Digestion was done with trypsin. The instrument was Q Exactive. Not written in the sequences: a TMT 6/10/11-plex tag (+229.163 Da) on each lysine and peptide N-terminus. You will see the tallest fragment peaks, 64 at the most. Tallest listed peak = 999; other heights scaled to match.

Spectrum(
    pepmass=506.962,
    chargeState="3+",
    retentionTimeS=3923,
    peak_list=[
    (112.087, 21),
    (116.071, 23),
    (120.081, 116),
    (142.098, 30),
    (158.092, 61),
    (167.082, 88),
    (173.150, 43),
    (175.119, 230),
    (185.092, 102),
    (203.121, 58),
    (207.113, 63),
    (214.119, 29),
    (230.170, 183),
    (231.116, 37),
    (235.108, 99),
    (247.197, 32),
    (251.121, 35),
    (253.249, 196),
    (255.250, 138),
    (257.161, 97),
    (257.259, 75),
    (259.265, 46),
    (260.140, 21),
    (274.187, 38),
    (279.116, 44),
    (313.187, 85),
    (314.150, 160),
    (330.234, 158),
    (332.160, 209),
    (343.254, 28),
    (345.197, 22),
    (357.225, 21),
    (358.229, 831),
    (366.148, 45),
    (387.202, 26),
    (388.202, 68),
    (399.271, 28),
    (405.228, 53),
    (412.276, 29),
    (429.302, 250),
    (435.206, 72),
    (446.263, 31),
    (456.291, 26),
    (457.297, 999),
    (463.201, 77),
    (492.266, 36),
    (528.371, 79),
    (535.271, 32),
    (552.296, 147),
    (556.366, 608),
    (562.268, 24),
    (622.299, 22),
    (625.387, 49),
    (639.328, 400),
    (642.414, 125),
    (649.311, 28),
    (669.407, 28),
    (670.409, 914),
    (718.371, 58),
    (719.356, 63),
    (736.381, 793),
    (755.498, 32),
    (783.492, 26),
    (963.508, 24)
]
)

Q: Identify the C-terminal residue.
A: R, that is, arginine.

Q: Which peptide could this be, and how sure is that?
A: QVVNIPSFMVR (high, 99%)

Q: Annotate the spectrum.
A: 175.119 is y1, 274.187 is y2, 405.228 is y3, 552.296 is y4, 639.328 is y5, 736.381 is y6, 963.508 is y8, 358.229 is b1, 457.297 is b2, 556.366 is b3, 670.409 is b4, 783.492 is b5, 158.092 is y1-NH3, 257.161 is y2-NH3, 388.202 is y3-NH3, 535.271 is y4-NH3, 622.299 is y5-NH3, 718.371 is y6-H2O, 719.356 is y6-NH3, 330.234 is a1, 429.302 is a2, 528.371 is a3, 642.414 is a4, 755.498 is a5, 167.082 is int(PS-H2O), 185.092 is int(PS), 203.121 is int(MV-CO), 207.113 is int(SF-CO), 214.119 is int(VN), 231.116 is int(MV), 235.108 is int(SF), 251.121 is int(FM-CO), 279.116 is int(FM), 313.187 is int(VVN), 314.150 is int(PSF-H2O), 332.160 is int(PSF), 366.148 is int(SFM), 463.201 is int(PSFM), 562.268 is int(PSFMV), 112.087 is imm. R-NH3, 120.081 is imm. F, 230.170 is intact tag

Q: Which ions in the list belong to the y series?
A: y1, y2, y3, y4, y5, y6 and y8.

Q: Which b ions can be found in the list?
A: b1, b2, b3, b4 and b5.